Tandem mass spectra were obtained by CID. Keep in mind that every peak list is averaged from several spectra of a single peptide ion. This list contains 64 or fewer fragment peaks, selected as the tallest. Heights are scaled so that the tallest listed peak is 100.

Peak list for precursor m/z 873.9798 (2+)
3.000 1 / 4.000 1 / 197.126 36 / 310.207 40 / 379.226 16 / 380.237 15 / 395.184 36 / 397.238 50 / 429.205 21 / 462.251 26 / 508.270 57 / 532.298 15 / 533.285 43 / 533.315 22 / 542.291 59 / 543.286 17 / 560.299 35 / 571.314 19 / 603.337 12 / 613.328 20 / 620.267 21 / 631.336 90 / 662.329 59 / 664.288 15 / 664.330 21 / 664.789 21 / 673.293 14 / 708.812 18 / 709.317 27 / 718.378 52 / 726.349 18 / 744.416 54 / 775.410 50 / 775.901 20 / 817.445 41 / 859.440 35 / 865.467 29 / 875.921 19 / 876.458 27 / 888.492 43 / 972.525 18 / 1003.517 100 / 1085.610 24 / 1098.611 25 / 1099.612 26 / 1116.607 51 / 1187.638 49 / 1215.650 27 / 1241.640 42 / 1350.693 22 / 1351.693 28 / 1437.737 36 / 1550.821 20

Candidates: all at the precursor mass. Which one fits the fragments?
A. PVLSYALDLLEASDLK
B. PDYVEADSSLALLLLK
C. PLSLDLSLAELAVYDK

A: PVLSYALDLLEASDLK.

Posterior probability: 99%
Peak labels: y4 462.251, y5 533.285, y6 662.329, y7 775.410, y8 888.492, y9 1003.517, y10 1116.607, y11 1187.638, y12 1350.693, y13 1437.737, y14 1550.821, y14^2 775.901, b2 197.126, b3 310.207, b4 397.238, b5 560.299, b6 631.336, b7 744.416, b8 859.440, b9 972.525, b10 1085.610, b4-H2O 379.226, b5-H2O 542.291, b6-H2O 613.328, a5 532.298, a6 603.337, p-NH3^2 865.467, b5-H2O isotope 543.286, y12 isotope 1351.693